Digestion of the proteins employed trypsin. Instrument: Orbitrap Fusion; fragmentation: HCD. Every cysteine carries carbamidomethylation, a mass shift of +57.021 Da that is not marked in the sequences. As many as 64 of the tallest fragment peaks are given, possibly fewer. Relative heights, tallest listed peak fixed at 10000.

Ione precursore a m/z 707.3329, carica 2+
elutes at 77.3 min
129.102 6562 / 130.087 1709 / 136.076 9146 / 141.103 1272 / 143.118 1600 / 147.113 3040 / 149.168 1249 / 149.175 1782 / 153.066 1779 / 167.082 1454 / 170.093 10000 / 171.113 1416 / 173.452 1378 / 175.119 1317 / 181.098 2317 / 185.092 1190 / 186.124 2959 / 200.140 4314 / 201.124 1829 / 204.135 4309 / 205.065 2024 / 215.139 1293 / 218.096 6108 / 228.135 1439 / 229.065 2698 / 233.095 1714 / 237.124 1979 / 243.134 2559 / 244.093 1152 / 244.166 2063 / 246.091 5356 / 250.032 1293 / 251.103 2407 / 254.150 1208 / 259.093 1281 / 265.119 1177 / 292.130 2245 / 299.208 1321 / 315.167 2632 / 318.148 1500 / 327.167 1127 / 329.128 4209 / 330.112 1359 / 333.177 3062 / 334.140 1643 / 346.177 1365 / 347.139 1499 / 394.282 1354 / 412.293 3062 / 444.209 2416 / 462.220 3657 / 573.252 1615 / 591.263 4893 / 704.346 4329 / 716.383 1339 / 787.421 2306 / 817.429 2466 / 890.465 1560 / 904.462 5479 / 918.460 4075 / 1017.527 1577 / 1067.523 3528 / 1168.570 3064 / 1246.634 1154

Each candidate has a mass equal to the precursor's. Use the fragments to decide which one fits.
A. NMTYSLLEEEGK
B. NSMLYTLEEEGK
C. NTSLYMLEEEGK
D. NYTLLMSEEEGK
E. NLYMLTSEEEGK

The answer is A. Matched ions (b and y): 12 for A, 6 for B, 6 for C, 5 for D and 6 for E.

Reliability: 99%
Peak labels:
129.10 y(1)-H2O
130.09 y(1)-NH3
136.08 Y immonium
147.11 y(1)
186.12 y(2)-H2O
201.12 SL internal
204.14 y(2)
215.14 LE-CO internal
218.10 a(2)
229.07 b(2)-NH3
233.10 MT internal
237.12 TY-CO internal
243.13 LE internal
246.09 b(2)
251.10 YS internal
259.09 EE internal
265.12 TY internal
315.17 y(3)-H2O
329.13 b(3)-H2O
330.11 b(3)-NH3
333.18 y(3)
347.14 b(3)
444.21 y(4)-H2O
462.22 y(4)
573.25 y(5)-H2O
591.26 y(5)
704.35 y(6)
817.43 y(7)
904.46 y(8)
1067.52 y(9)
1168.57 y(10)